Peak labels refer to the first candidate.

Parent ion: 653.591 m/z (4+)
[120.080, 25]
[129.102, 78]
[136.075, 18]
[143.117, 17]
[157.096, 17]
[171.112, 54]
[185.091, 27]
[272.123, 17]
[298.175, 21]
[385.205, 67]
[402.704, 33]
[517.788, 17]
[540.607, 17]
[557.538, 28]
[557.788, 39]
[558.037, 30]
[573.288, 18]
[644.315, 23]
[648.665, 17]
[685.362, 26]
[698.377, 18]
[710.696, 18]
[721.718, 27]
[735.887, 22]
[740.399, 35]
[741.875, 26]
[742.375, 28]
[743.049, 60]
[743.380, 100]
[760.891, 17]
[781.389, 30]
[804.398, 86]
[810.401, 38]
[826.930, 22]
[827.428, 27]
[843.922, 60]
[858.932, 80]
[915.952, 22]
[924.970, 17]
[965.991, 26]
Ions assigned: 804.398 y8; 402.704 y8^2; 741.875 y16^2; 810.401 y17^2; 540.607 y17^3; 858.932 y18^2; 915.952 y19^2; 710.696 y22^3; 743.049 y23^3; 781.389 y24^3; 171.112 b2; 385.205 b4; 740.399 y8-CH4SO; 698.377 b15-H2O^2; 742.375 b16-NH3^2; 826.930 b18-H2O^2; 827.428 b18-NH3^2; 143.117 a2; 129.102 int. GV-CO; 157.096 int. GV; 185.091 int. PS; 272.123 int. GVD; 298.175 int. PSL; 743.380 y23^3 iso1
Top hit: LGVDPSLVNPHGGAVSIGHPIGM(+15.99)SGAR, strong, 90%
Calculated mass: 2610.3337 Da | From protein: Acetyl-CoA acetyltransferase homolog, mitochondrial (kat-1, Q22100) | Protein positions: 347-373 | Measured neutral mass: 2610.335 Da

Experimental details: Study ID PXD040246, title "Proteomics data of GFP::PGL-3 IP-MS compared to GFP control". organism=Caenorhabditis elegans. Recorded for this sample: material: embryos; treatment: heat stress (26 °C); extract: GFP-Trap immunoprecipitation. Proteolysis was carried out with trypsin. The instrument was Orbitrap Exploris 480, and the fragmentation method was HCD.